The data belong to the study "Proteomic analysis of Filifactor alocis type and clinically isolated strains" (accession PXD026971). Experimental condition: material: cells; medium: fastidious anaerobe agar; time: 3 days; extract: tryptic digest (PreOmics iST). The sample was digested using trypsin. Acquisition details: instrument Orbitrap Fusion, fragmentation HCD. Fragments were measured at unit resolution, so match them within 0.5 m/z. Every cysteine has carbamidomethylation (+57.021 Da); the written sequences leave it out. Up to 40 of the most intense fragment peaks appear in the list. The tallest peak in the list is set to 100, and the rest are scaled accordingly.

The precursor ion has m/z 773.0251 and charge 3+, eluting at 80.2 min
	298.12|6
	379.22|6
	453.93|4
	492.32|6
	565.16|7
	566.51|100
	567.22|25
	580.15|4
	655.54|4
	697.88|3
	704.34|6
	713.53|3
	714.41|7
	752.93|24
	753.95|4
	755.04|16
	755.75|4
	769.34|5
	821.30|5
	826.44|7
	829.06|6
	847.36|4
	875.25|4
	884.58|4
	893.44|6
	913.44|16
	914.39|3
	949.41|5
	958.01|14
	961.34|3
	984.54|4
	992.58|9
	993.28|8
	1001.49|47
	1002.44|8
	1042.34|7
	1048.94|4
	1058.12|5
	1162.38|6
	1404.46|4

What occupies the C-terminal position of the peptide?
Arginine (R)

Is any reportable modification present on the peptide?
No modifications to list.

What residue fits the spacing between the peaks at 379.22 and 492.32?
For a gap of 113.10, the match is leucine or isoleucine (L/I), with residue mass 113.08.

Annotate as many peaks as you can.
298.12 -> b3-H2O | 379.22 -> y3 | 492.32 -> y4 | 769.34 -> y6 | 826.44 -> y7 | 829.06 -> y14++ | 884.58 -> y15-H2O++ | 893.44 -> y15++ | 913.44 -> y8 | 914.39 -> y8 M+1 | 958.01 -> y16++ | 992.58 -> y17-H2O++ | 1001.49 -> y17++ | 1042.34 -> y9 | 1048.94 -> y18-H2O++ | 1058.12 -> y18++ | 1162.38 -> b10 | 1404.46 -> b12

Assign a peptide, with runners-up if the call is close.
DSLSEETREDLESGNYLFGR (confidence 0.99)

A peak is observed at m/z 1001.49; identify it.
m/z 1001.49 is identified as y17++, representing the last 17 residues (SEETREDLESGNYLFGR), charge 2+.

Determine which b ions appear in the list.
b10 and b12.

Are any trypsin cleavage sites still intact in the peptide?
Cleavage did not occur after R8; the total is 1.